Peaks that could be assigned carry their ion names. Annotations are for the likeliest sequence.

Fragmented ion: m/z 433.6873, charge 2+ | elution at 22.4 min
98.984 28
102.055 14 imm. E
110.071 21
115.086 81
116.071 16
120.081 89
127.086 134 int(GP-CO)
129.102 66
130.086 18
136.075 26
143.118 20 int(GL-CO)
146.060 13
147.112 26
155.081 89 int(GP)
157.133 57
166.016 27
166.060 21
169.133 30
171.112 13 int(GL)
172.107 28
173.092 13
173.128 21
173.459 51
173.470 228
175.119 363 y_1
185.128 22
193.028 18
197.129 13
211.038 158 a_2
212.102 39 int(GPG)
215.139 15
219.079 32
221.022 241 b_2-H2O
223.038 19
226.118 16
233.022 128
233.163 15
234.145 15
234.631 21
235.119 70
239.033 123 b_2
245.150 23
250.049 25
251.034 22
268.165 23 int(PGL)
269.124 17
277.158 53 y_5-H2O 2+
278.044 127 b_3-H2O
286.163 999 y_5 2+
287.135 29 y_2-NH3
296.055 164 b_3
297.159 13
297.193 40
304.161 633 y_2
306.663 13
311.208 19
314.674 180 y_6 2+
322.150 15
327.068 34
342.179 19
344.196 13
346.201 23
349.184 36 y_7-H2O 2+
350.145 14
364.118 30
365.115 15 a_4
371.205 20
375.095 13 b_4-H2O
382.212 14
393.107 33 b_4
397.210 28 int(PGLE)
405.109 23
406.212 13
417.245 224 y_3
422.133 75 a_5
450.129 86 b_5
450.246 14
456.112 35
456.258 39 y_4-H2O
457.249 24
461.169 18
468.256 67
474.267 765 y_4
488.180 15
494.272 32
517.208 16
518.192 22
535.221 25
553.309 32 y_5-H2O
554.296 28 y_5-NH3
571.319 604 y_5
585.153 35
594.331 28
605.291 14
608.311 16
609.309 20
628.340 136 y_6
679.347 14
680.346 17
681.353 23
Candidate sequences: {"C(triox)SGPGLER": "high, 85%"}
Mods: trioxidation on C1
Monoisotopic mass: 865.3600 Da
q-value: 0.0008

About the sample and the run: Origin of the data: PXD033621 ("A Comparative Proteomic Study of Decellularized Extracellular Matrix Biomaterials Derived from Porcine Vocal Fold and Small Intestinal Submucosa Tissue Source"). This one is from Sus scrofa. Experimental condition: material: small intestinal submucosa; treatment: decellularized (commercial). Digestion: trypsin. Instrument | Orbitrap Fusion.